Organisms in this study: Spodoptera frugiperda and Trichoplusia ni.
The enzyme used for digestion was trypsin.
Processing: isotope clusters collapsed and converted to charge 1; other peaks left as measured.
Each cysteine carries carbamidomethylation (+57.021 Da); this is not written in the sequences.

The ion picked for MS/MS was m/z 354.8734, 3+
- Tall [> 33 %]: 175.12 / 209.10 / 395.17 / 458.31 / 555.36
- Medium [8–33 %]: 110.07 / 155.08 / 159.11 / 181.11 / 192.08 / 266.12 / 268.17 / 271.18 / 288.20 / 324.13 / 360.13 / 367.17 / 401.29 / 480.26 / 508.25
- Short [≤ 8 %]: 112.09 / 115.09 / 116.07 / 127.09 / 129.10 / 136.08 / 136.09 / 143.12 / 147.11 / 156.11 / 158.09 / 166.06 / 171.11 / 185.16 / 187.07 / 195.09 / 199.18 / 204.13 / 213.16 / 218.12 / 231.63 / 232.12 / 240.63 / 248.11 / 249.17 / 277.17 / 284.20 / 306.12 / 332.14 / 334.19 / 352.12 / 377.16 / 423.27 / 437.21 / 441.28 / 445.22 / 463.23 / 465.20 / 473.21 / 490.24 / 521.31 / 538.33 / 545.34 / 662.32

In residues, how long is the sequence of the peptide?
10 residues long.

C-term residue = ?
The residue is arginine (R).

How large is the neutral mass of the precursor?
(m/z − 1.00728) × 3 = 1061.598 Da.

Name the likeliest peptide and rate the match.
AHGELPGLLR, almost certain, 99%

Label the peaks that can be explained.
[(175.12, "y1+"), (288.20, "y2+"), (401.29, "y3+"), (458.31, "y4+"), (555.36, "y5+"), (209.10, "b2+"), (266.12, "b3+"), (395.17, "b4+"), (508.25, "b5+"), (662.32, "b7+"), (158.09, "y1-NH3+"), (271.18, "y2-NH3+"), (441.28, "y4-NH3+"), (538.33, "y5-NH3+"), (248.11, "b3-H2O+"), (377.16, "b4-H2O+"), (490.24, "b5-H2O+"), (181.11, "a2+"), (367.17, "a4+"), (480.26, "a5+"), (127.09, "internal PG-CO"), (143.12, "internal GL-CO"), (155.08, "internal PG"), (171.11, "internal GL"), (187.07, "internal GE"), (195.09, "internal HG"), (268.17, "internal LPG"), (284.20, "internal GLL"), (306.12, "internal HGE-H2O"), (324.13, "internal HGE"), (437.21, "internal HGEL"), (110.07, "immonium H"), (112.09, "immonium R-NH3")]

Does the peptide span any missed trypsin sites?
No missed cleavages.

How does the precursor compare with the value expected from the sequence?
A theoretical m/z of 354.8733 puts the error at +0.2 ppm.

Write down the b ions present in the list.
b2, b3, b4, b5 and b7.

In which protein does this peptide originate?
LOW QUALITY PROTEIN: microsomal triglyceride transfer protein large subunit (LOC118272109, A0A9R0D8H0, Spodoptera frugiperda), residues 349 to 358 (other genes whose proteins hold it: 1).